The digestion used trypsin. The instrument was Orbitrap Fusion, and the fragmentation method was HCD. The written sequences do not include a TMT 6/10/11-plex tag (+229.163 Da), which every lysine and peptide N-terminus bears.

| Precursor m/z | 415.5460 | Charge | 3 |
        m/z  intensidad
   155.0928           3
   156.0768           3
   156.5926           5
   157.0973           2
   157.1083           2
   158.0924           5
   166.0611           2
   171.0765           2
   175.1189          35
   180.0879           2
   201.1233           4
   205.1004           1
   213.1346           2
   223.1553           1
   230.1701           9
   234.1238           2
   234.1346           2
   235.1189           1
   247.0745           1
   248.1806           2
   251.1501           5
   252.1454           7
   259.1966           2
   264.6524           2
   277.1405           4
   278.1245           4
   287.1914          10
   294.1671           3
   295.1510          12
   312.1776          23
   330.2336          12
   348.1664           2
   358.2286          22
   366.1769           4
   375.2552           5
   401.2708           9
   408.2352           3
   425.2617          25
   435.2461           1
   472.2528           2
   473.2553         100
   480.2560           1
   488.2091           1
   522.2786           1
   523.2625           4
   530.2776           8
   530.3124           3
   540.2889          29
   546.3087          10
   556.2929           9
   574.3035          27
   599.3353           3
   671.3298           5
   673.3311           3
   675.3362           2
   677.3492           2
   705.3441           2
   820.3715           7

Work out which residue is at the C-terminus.
Arginine (R).

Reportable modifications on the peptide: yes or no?
Nope.

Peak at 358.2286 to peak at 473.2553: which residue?
Delta = 115.0267; match: aspartate (D) (residue mass 115.0269).

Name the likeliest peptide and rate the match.
GADTMDIHR (99%)

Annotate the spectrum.
156.5926 y2++; 157.1083 y1-H2O; 158.0924 y1-NH3; 175.1189 y1; 213.1346 y3++; 223.1553 int. IH-CO; 230.1701 tag ion; 247.0745 int. MD; 251.1501 int. IH; 259.1966 a1; 287.1914 b1; 294.1671 y2-H2O; 295.1510 y2-NH3; 312.1776 y2; 330.2336 a2; 358.2286 b2; 366.1769 int. DIH; 408.2352 y3-NH3; 425.2617 y3; 473.2553 b3; 522.2786 y4-H2O; 523.2625 y4-NH3; 540.2889 y4; 546.3087 a4; 556.2929 b4-H2O; 574.3035 b4; 671.3298 y5; 677.3492 a5; 705.3441 b5; 820.3715 b6

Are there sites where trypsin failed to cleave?
None were missed.

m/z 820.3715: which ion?
m/z 820.3715, ion b6, the first 6 residues (GADTMD), charge 1+.